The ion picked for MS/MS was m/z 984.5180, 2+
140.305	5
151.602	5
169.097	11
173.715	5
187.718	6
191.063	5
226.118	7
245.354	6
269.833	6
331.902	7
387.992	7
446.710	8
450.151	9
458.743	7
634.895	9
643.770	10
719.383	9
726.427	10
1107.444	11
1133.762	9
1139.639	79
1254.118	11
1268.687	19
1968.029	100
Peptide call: EDLDKVEPAVIEAQNAVK (confidence 60%)
Measured neutral mass: 1967.021 Da
Peak identities: y11 at 1139.639, y12 at 1268.687, precursor at 1968.029

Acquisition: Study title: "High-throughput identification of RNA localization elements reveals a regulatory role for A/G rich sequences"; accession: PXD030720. The sample originates from Mus musculus. Desthiobiotinylated in vitro transcribed RNA probes on streptavidin beads incubated with differentiated CAD or N2a cell lysate; eluates TCA-precipitated, microwave-assisted trypsin digestion; nanoAcquity UPLC with Q Exactive, HCD; MaxQuant label-free. Experimental condition: material: RNA pull-down eluate from differentiated neuronal cell lysate; extract: desthiobiotinylated RNA affinity purification. The peptides result from digestion with trypsin. Instrument | Q Exactive HF. Note that fragments of known charge are reported as if singly charged.